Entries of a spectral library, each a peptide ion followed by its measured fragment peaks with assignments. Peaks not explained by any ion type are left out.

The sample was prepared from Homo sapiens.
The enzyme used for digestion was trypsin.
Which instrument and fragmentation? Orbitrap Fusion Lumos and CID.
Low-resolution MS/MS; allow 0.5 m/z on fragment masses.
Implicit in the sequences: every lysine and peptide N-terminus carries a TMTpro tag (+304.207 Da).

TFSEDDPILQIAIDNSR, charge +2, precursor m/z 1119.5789
(376.24 14) y3
(675.37 16) y6
(884.44 32) b5
(885.45 23) b5+i
(916.52 17) y8
(981.53 11) b6-H2O
(999.51 100) b6
(1029.57 14) y9
(1209.62 9) b8
(1222.64 10) y11-NH3
(1239.72 93) y11
(1322.64 10) b9
(1354.79 15) y12
(1450.77 10) b10
(1451.70 16) y13-H2O
(1563.82 10) b11
Assignment confidence: 99%